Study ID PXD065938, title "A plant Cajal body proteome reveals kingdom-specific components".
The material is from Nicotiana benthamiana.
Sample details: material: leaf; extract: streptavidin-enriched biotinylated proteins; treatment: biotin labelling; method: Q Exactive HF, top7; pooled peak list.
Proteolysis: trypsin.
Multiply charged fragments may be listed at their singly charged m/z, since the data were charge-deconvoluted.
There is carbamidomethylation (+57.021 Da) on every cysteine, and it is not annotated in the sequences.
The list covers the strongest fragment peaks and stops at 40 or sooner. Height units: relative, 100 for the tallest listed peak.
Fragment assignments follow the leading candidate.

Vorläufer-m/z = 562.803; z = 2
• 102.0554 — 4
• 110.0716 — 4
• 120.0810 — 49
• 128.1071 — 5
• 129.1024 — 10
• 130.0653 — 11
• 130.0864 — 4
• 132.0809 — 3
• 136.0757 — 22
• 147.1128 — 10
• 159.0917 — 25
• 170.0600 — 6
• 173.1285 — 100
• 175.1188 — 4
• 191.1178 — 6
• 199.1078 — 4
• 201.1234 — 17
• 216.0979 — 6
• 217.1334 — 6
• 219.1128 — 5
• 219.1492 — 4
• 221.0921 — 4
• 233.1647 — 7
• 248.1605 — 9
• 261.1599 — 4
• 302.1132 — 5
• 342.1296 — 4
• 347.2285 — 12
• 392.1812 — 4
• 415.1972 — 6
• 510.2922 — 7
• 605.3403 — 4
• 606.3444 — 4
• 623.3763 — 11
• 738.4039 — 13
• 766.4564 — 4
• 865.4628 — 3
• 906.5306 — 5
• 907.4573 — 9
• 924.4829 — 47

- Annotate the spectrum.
  147.1128 y1; 248.1605 y2; 347.2285 y3; 510.2922 y4; 623.3763 y5; 738.4039 y6; 924.4829 y7; 201.1234 b2; 129.1024 y1-H2O; 130.0864 y1-NH3; 606.3444 y5-NH3; 907.4573 y7-NH3; 173.1285 a2; 302.1132 WD internal; 392.1812 DLY internal; 415.1972 IWD internal; 136.0757 imm Y; 159.0917 imm W

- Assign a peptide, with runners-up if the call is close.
  SIWDLYVTK (very high, 99%)

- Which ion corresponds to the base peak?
  Assignment for m/z 173.1285: a2, i.e. the first 2 residues (SI), charge 1+, minus CO.

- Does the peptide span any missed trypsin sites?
  The peptide contains none.

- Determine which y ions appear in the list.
  y1, y2, y3, y4, y5, y6 and y7.

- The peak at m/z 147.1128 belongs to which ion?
  What appears at m/z 147.1128 is y1, namely the last residue (K), charge 1+.